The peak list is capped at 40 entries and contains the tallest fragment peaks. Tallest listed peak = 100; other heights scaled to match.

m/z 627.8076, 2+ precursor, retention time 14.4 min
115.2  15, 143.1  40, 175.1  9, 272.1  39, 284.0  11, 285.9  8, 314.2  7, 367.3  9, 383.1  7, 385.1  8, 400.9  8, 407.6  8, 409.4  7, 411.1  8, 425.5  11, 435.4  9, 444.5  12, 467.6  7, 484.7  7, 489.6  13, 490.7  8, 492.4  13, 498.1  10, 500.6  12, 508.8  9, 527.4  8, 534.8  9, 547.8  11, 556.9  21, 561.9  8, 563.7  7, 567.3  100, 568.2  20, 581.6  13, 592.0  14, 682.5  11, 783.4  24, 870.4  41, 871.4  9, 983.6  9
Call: AAELSTDPHSAR [high, 99%]
PTMs: none
Chemical formula: C51H83N17O20
Calculated mass: 1253.6000 Da
Precursor error: +0.5 ppm
Assigned peaks: 115.2 [a2]; 143.1 [b2]; 175.1 [y1]; 272.1 [b3]; 367.3 [b4-18]; 383.1 [y7-18^2]; 385.1 [b4]; 492.4 [y9^2]; 547.8 [y10-18^2]; 556.9 [y10^2]; 567.3 [y5]; 568.2 [y5 iso1]; 783.4 [y7]; 870.4 [y8]; 871.4 [y8 iso1]; 983.6 [y9]

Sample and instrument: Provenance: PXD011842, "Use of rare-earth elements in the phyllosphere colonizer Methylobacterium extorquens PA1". This one is from Methylorubrum extorquens PA1. The sample: strain: PA1; material: bacterial cells. Protease for the digest: trypsin. The spectra come from Orbitrap Fusion, and fragmentation was by HCD. Fragments were measured at unit resolution, so match them within 0.5 m/z.